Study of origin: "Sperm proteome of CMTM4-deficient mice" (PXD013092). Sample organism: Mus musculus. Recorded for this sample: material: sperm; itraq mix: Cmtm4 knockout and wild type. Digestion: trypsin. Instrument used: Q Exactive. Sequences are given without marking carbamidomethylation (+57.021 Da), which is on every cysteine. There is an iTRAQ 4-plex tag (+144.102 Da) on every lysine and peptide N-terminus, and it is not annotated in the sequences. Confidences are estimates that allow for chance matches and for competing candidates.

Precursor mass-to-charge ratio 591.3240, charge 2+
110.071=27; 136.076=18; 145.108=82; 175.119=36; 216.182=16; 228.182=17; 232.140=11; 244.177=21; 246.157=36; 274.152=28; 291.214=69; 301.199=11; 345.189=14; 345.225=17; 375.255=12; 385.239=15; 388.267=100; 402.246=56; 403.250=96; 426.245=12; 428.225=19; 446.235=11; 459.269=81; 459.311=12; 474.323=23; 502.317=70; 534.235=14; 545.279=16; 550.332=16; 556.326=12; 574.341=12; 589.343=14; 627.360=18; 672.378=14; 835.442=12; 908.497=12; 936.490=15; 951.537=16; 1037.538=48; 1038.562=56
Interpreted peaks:
m/z 291.214: y1
m/z 388.267: y2
m/z 589.343: y4
m/z 908.497: y7
m/z 274.152: b1
m/z 345.189: b2
m/z 446.235: b3
m/z 428.225: b3-H2O
m/z 246.157: a1
m/z 145.108: intact tag
Best candidate: EATFSNPK
Match confidence: 0.99
Calculated mass: 1180.6332 Da | Mass error: +0.2 ppm | Share of listed intensity explained: 33% | Cleavages seen: 6 of 7 | Observed mass: 1180.633 Da | Residues the ladder does not order: S5-N6